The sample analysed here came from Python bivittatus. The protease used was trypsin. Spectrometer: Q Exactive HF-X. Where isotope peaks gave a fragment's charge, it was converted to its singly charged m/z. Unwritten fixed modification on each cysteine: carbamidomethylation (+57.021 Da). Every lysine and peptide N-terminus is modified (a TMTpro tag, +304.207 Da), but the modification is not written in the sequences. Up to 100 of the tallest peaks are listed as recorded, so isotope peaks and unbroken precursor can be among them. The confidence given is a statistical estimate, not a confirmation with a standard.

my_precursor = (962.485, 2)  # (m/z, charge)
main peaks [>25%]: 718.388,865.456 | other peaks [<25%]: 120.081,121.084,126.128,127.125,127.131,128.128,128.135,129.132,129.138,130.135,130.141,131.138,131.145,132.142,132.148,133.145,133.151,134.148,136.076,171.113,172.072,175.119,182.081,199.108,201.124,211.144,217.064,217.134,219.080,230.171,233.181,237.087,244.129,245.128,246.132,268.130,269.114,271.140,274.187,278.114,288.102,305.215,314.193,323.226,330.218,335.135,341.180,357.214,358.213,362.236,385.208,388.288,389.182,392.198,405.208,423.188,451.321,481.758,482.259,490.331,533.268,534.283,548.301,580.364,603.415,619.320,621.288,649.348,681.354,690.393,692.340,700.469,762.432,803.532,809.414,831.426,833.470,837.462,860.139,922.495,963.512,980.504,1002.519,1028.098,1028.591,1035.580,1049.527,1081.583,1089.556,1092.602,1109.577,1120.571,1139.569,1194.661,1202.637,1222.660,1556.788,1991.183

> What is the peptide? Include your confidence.
GPCVFPFLYNGVSY, 0.99

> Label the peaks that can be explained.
[(120.08, "immonium F"), (121.08, "immonium F M+1"), (126.13, "reporter"), (127.13, "reporter"), (127.13, "reporter"), (128.13, "reporter"), (128.14, "reporter"), (129.13, "reporter"), (129.14, "reporter"), (130.14, "reporter"), (130.14, "reporter"), (131.14, "reporter"), (131.15, "reporter"), (132.14, "reporter"), (132.15, "reporter"), (133.15, "reporter"), (133.15, "reporter"), (134.15, "reporter"), (136.08, "immonium Y"), (182.08, "y(1)"), (244.13, "int GVS"), (269.11, "y(2)"), (271.14, "int NGV"), (305.22, "cleaved tag"), (335.14, "int YNG"), (358.21, "int PFL"), (362.24, "b(1)"), (392.20, "int FPF"), (619.32, "b(3)"), (690.39, "a(4)"), (692.34, "int PFLYNG"), (718.39, "b(4)"), (837.46, "a(5)"), (865.46, "b(5)"), (1081.58, "a(7)"), (1109.58, "b(7)"), (1194.66, "a(8)"), (1222.66, "b(8)"), (1556.79, "b(11)")]

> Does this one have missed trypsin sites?
No missed cleavages.

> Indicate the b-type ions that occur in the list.
b1, b3, b4, b5, b7, b8 and b11.

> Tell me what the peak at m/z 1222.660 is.
The peak at m/z 1222.660 is assigned to b(8), which represents the first 8 residues (GPCVFPFL), charge 1+.

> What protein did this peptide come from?
Uncharacterized protein LOC103062755 (LOC103062755, A0A9F5JFA1), residues 287 to 300.